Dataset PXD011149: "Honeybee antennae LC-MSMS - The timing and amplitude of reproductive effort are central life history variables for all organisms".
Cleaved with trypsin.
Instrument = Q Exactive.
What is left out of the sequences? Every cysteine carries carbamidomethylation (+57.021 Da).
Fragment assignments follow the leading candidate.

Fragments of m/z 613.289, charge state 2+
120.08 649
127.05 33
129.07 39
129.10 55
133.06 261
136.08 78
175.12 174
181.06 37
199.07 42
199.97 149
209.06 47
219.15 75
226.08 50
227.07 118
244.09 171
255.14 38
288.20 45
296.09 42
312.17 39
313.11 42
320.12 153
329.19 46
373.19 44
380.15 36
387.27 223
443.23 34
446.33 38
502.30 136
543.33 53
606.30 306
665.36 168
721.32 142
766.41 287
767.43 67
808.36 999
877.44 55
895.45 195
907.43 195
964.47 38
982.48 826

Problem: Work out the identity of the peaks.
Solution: 175.12 -> y1+, 288.20 -> y2+, 387.27 -> y3+, 502.30 -> y4+, 665.36 -> y5+, 766.41 -> y6+, 895.45 -> y7+, 982.48 -> y8+, 244.09 -> b2+, 877.44 -> y7-H2O+, 964.47 -> y8-H2O+, 226.08 -> b2-H2O+, 227.07 -> b2-NH3+, 313.11 -> b3-H2O+, 380.15 -> int TYD, 136.08 -> Y immonium

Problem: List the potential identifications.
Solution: DQSETYDVLR 99%
Probably mixed in: GDFVSDYNGPR [z=2] - 320.12 -> b3+, 329.19 -> y3+, 443.23 -> y4+, 606.30 -> y5+, 721.32 -> y6+, 808.36 -> y7+, 907.43 -> y8+